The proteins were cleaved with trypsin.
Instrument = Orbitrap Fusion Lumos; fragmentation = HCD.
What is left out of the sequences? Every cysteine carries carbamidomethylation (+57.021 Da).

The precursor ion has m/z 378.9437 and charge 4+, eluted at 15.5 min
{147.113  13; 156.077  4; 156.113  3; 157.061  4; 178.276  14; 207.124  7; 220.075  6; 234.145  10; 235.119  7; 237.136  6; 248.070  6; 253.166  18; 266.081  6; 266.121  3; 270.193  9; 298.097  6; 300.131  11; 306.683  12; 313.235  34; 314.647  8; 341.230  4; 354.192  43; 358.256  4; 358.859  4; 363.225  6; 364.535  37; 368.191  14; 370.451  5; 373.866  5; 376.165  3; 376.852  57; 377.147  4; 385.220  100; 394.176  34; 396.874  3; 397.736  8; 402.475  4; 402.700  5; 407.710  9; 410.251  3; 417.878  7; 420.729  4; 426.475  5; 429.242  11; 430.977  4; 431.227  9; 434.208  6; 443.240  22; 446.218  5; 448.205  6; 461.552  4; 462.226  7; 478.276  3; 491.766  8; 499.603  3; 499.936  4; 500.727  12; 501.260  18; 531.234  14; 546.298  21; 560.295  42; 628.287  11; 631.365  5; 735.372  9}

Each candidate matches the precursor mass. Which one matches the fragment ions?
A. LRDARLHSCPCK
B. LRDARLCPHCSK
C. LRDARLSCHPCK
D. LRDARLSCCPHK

B.

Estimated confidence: high, 99%
Assignments: 147.113: y1+, 234.145: y2+, 394.176: y3+, 531.234: y4+, 266.121: y4++, 628.287: y5+, 314.647: y5++, 376.852: y9+++, 270.193: b2+, 385.220: b3+, 306.683: b5++, 363.225: b6++, 443.240: b7++, 491.766: b8++, 560.295: b9++, 373.866: b9+++, 376.165: y3-H2O+, 377.147: y3-NH3+, 253.166: b2-NH3+, 368.191: b3-NH3+, 207.124: internal-PH-CO, 220.075: internal-CS-CO, 235.119: internal-PH, 248.070: internal-CS, 298.097: internal-HC, 341.230: internal-ARL, 501.260: internal-ARLC